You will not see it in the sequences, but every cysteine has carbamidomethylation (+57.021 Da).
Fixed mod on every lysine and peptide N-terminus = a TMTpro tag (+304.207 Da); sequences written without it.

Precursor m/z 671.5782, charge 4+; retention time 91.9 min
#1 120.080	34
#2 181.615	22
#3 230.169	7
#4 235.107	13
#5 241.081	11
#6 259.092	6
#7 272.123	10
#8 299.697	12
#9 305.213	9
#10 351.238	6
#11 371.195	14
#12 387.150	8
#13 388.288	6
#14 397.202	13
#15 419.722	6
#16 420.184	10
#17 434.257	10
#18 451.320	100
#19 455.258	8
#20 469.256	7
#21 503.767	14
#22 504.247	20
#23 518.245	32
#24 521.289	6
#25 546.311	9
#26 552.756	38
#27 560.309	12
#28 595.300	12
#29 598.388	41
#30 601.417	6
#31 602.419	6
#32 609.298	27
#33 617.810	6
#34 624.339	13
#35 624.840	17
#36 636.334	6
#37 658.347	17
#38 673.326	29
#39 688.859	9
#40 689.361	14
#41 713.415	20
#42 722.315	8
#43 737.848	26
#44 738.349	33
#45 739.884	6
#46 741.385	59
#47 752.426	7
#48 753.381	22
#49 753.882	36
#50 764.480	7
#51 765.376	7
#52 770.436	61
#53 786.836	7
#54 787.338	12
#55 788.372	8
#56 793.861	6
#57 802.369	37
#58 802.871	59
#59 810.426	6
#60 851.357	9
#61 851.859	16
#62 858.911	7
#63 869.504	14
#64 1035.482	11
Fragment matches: 451.320 is y1 +K | 598.388 is y2 +F | 299.697 is y2++ | 713.415 is y3 +D | 770.436 is y4 +G | 869.504 is y5 +V | 434.257 is b1 +E | 521.289 is b2 +S | 658.347 is b3 +H | 420.184 is b4++ +T[Phospho] | 1035.482 is b6 +PV | 518.245 is b6++ | 722.315 is b9++ +S[Phospho]IQ | 786.836 is b10++ +E | 851.357 is b11++ +E | 752.426 is y4-H2O | 741.385 is b4-H3PO4 | 371.195 is b4-H3PO4++ | 419.722 is b5-H3PO4++ | 469.256 is b6-H3PO4++ | 552.756 is b7-H3PO4++ | 609.298 is b8-H3PO4++ | 673.326 is b9-H3PO4++ | 737.848 is b10-H3PO4++ | 802.369 is b11-H3PO4++ | 858.911 is b12-H3PO4++ | 241.081 is internal-EE-H2O | 259.092 is internal-EE | 272.123 is internal-VGD | 387.150 is internal-QEE | 120.080 is immonium F | 305.213 is tag ion | 738.349 is b10-H3PO4++ isotope | 787.338 is b10++ isotope | 802.871 is b11-H3PO4++ isotope | 851.859 is b11++ isotope
Top candidate: ESHT[Phospho]PVS[Phospho]IQEEIVGDFK
Confidence in the match: 99%
Chemical formula: C100[13C]14H183N23[15N]4O42P2 | Calculated monoisotopic mass: 2682.2840 Da | Precursor error: -0.1 ppm | Share of listed intensity explained: 72% | Source protein: Nucleosome-remodeling factor subunit BPTF (BPTF, Q12830) | Protein positions: 736-752 | Order not fixed by the main ion series: P5-V6, S7-Q9

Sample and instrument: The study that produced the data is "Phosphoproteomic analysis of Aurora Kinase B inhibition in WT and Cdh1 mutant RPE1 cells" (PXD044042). Species of origin: Homo sapiens. Recorded for this sample: strain: RPE1; material: cells; tmt mix: wild type and Cdh1 mutant, barasertib and untreated. Digestion protease: trypsin. Fragmentation: HCD; instrument: Orbitrap Eclipse.